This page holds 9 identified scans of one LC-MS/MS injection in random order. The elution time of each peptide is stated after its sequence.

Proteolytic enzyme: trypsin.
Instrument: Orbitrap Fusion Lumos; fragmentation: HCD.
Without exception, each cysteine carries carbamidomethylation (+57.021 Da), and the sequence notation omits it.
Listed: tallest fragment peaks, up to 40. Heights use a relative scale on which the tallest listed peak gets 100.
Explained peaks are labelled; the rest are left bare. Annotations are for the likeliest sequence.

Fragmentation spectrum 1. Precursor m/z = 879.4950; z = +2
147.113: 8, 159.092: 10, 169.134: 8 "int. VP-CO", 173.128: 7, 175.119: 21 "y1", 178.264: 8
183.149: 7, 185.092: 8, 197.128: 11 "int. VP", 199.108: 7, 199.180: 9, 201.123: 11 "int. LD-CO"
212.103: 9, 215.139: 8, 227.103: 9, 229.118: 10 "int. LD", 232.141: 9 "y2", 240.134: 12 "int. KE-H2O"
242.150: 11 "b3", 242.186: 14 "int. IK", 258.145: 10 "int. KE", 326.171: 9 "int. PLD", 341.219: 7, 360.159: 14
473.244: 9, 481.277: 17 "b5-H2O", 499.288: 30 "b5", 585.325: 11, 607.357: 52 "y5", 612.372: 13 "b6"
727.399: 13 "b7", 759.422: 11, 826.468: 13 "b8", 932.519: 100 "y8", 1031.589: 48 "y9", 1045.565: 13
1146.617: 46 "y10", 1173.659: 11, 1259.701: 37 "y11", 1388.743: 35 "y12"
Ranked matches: {"AGIKELDVPLDYVLGR": "99%"}
Elution time: 48.6 minutes

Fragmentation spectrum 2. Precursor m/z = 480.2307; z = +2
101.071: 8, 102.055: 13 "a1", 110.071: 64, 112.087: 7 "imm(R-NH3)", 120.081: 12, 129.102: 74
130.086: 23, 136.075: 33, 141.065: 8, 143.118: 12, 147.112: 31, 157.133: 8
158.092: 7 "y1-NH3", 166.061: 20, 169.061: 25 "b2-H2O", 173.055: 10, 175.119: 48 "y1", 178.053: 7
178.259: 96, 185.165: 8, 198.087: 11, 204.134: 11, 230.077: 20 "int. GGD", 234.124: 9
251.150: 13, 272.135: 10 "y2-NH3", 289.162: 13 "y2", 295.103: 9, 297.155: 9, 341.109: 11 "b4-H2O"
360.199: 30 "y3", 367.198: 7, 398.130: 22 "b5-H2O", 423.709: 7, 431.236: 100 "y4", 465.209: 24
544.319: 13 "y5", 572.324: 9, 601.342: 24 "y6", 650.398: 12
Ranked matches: {"EGGDGIAANR": "99%"}
Elution time: 16.1 minutes

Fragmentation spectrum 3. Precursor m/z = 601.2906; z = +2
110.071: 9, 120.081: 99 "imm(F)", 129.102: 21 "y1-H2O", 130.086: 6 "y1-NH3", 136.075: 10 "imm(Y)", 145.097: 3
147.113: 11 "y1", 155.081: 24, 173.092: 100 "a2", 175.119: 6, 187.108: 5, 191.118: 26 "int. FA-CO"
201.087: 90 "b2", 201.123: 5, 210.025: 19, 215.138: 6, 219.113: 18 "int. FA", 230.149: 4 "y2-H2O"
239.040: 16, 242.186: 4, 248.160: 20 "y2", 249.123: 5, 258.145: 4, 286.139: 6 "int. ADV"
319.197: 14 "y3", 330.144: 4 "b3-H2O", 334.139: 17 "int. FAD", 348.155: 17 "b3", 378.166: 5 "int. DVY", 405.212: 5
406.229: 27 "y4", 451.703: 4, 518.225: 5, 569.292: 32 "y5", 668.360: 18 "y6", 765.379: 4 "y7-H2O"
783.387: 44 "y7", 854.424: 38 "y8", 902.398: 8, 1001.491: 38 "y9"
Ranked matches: {"AEFADVYSATK": "99%"}
Elution time: 30.7 minutes

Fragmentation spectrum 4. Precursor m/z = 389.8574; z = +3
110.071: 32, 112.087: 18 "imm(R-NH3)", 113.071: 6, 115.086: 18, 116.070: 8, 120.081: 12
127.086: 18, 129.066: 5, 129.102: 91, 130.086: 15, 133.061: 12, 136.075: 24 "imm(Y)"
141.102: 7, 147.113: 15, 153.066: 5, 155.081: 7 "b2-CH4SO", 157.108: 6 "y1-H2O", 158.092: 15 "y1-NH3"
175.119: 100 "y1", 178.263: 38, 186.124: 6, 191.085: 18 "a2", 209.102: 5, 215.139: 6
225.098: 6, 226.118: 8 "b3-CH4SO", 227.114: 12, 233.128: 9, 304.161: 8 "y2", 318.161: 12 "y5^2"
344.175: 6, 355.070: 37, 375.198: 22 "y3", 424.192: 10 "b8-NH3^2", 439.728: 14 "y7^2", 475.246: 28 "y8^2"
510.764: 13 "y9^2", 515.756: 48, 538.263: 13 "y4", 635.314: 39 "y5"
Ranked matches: {"M(+15.99)AASRPYAER": "99%"}
Elution time: 13.9 minutes

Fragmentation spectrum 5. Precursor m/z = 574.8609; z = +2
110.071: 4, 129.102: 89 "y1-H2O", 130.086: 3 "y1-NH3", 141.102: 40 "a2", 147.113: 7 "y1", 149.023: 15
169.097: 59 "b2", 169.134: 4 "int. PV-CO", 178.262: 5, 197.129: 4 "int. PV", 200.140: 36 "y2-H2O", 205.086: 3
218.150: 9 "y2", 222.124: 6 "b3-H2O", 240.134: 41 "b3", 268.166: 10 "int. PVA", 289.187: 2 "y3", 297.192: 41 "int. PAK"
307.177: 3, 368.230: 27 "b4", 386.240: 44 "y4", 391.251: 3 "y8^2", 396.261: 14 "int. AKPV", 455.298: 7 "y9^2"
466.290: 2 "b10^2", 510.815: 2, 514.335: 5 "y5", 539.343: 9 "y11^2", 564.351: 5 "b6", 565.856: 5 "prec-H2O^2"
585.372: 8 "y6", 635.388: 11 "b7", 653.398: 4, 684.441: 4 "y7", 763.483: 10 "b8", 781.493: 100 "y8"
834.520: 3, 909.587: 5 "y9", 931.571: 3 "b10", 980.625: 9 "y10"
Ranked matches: {"APAKPVAKPAAK": "99%"}
Elution time: 12.5 minutes

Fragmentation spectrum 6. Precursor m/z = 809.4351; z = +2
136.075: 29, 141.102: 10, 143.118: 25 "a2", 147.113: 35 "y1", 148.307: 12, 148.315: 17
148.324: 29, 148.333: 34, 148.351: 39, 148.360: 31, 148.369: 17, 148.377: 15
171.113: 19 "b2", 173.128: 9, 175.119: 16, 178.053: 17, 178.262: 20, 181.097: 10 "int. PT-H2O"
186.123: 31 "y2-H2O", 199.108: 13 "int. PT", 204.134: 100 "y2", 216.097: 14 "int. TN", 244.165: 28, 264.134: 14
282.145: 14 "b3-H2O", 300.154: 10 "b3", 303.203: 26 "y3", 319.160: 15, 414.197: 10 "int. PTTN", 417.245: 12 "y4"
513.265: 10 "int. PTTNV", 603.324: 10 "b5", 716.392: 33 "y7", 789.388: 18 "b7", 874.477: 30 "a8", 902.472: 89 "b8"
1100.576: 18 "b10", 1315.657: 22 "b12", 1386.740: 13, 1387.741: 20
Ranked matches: {"AVEFRDALPTTNVGK": "99%"}
Elution time: 32.9 minutes

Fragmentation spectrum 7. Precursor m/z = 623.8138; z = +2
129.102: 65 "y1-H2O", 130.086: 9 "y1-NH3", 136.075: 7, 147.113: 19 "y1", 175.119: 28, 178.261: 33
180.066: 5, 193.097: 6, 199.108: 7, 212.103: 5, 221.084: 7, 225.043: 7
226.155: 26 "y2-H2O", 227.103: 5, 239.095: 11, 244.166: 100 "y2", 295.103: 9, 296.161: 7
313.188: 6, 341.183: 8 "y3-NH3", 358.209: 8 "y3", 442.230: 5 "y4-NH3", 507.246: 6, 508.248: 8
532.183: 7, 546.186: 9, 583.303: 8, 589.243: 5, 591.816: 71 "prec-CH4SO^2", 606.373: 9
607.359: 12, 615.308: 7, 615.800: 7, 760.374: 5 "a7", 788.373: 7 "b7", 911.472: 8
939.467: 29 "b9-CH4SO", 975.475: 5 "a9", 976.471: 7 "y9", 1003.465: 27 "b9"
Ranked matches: {"NRELM(+15.99)GATNPK": "99%"}
Elution time: 14.3 minutes

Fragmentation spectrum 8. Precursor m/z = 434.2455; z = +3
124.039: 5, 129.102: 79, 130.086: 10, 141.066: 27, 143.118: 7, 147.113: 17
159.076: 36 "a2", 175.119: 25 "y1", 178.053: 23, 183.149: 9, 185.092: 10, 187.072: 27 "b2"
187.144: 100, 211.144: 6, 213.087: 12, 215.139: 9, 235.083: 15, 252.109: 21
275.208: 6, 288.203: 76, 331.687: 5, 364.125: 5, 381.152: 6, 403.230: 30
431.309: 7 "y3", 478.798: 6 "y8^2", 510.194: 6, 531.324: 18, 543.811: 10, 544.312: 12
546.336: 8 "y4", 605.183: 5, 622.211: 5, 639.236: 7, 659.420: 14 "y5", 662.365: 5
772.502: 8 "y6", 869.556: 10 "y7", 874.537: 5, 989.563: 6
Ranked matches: {"GEASSPLIDKKR": "99%"}
Looks chimeric with: NHEEEMKDLR (3+, m/z 434.20): b2 252.109, y2 288.203, b3 381.152, y3 403.230, b4 510.194, y4 531.324, b5 639.236, y5 662.365
Elution time: 16.6 minutes

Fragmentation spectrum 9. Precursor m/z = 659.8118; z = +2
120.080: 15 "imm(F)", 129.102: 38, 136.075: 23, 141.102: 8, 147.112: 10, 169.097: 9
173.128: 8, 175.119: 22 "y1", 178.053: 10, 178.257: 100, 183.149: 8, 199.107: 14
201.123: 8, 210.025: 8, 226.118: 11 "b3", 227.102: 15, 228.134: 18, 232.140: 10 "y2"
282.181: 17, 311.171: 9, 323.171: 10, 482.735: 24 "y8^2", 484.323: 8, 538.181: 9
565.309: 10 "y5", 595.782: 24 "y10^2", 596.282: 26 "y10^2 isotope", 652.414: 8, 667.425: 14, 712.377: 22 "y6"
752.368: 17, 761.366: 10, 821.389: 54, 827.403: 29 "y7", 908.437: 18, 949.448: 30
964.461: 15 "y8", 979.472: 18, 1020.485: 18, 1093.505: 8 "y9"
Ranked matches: {"GAPEHDFSFVGR": "99%"}
Elution time: 30.5 minutes